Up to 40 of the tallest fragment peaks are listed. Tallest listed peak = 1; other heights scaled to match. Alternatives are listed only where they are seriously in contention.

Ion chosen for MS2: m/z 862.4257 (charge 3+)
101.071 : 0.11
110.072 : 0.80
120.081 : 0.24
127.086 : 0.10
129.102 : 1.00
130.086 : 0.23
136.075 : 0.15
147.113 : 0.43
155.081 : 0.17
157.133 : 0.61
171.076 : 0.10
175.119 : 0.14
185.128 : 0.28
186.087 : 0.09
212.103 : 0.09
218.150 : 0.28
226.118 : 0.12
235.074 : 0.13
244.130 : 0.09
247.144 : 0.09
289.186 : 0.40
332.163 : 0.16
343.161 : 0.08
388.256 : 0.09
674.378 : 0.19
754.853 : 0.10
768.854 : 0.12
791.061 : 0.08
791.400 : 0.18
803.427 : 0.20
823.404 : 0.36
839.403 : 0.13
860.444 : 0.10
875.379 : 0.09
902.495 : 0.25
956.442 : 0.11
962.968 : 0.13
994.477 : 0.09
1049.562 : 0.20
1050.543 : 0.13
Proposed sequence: AIM[+15.9949]SDKFVTSTSDHFVEGQTVAAK
Conf.: 90%
PTMs: oxidation on M3 | Calculated mass: 2584.2479 Da | Intensity explained: 74% | Backbone bonds with an ion: 11 of 23 | Protein's organism: Homo sapiens | Observed mass: 2584.255 Da | Order taken from the database: A1-I2, S4-V8, T9-H14, G18-T20
Ion assignments:
101.071 : 0.11 [imm(Q)]
110.072 : 0.80 [imm(H)]
120.081 : 0.24 [imm(F)]
127.086 : 0.10 [none]
129.102 : 1.00 [y1-H2O]
130.086 : 0.23 [y1-NH3]
136.075 : 0.15 [none]
147.113 : 0.43 [y1]
155.081 : 0.17 [none]
157.133 : 0.61 [a2]
171.076 : 0.10 [none]
175.119 : 0.14 [none]
185.128 : 0.28 [b2]
186.087 : 0.09 [int(GQ)]
212.103 : 0.09 [none]
218.150 : 0.28 [y2]
226.118 : 0.12 [none]
235.074 : 0.13 [int(M[+15.9949]S)]
244.130 : 0.09 [int(DK)]
247.144 : 0.09 [int(FV)]
289.186 : 0.40 [y3]
332.163 : 0.16 [b3]
343.161 : 0.08 [none]
388.256 : 0.09 [y4]
674.378 : 0.19 [y7]
754.853 : 0.10 [none]
768.854 : 0.12 [b14++]
791.061 : 0.08 [none]
791.400 : 0.18 [none]
803.427 : 0.20 [y8]
823.404 : 0.36 [none]
839.403 : 0.13 [y16++]
860.444 : 0.10 [none]
875.379 : 0.09 [none]
902.495 : 0.25 [y9]
956.442 : 0.11 [b17++]
962.968 : 0.13 [none]
994.477 : 0.09 [none]
1049.562 : 0.20 [y10]
1050.543 : 0.13 [none]

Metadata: The specimen is from Homo sapiens. Conditions of this sample: material: primary fibroblasts; treatment: untreated control; extract: nuclear protein fraction; method: LC-MS/MS Q Exactive, data-dependent, label-free. The peptides result from digestion with trypsin. Fragmentation type: HCD.